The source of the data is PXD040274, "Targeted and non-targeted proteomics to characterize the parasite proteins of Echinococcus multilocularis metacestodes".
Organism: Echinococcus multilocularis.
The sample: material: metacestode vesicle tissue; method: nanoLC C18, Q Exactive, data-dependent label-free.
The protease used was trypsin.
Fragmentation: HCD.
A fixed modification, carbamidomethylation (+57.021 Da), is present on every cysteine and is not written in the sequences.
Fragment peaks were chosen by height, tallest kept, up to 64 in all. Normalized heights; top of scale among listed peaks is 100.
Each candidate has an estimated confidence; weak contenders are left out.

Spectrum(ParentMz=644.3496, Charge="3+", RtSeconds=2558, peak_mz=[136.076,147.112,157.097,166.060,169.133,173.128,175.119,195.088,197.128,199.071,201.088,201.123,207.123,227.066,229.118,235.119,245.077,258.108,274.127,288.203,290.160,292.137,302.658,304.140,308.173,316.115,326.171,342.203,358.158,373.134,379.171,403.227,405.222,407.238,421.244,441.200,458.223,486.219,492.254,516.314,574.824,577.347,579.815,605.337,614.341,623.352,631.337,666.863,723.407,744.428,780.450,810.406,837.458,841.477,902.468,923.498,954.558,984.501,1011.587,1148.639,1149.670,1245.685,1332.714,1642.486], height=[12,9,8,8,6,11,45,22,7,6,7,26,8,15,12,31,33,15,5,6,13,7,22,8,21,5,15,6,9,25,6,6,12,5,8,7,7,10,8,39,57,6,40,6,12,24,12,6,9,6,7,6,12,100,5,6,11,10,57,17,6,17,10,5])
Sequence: GAEDIISPHGLPLDLLDR (fairly confident, 90%)
Chemical formula: C85H139N23O28
Calculated monoisotopic mass: 1930.0160 Da
Explained intensity: 76%
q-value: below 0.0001
Taxon: Echinococcus multilocularis
Neutral mass: 1930.027 Da
Order taken from the database: G1-E3, L16-D17
Assigned peaks:
841.48,y7+
1011.59,y9+
574.82,y10++
175.12,y1+
516.31,y4+
245.08,internal ED
235.12,internal PH
201.12,internal IS
373.13,b4+
623.35,y11++
195.09,internal HG
308.17,internal HGL
1148.64,y10+
1245.69,y11+
227.07,internal ED-H2O
326.17,internal PLD
258.11,b3+
229.12,internal DI
405.22,internal PHGL
614.34,y11-H2O++
631.34,y5+
837.46,y15++
173.13,internal IS-CO
954.56,y8+
486.22,b5+
1332.71,y12+
723.41,y13++
358.16,internal EDI
207.12,internal PH-CO
421.24,y7++
458.22,a5+
201.09,internal AE
342.20,internal DII
379.17,internal SPHG
666.86,y12++
744.43,y6+
403.23,y3+
316.12,internal AED